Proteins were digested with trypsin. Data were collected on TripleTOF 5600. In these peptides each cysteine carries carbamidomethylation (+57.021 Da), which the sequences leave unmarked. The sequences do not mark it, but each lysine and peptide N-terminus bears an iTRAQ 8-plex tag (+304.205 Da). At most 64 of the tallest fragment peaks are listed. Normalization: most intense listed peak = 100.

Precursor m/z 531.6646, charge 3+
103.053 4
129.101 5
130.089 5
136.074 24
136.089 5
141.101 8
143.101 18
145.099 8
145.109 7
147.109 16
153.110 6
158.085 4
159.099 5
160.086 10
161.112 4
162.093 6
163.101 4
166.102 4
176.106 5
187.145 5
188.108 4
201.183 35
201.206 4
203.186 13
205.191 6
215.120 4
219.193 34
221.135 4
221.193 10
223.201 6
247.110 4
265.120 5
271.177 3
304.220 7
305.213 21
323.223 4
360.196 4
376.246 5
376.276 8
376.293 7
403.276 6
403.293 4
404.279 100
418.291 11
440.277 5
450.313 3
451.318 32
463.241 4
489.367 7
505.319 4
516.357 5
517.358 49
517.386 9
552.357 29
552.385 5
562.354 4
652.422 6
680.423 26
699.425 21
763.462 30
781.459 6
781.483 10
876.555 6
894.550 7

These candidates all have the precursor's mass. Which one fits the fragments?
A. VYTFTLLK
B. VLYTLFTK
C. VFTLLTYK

(B)

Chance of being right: 0.99
Marked peaks: y1 = 451.318 | y2 = 552.357 | y3 = 699.425 | b1 = 404.279 | b2 = 517.358 | b3 = 680.423 | b4 = 781.483 | b5 = 894.550 | b4-H2O = 763.462 | b5-H2O = 876.555 | a1 = 376.293 | a2 = 489.367 | a3 = 652.422 | immonium Y = 136.074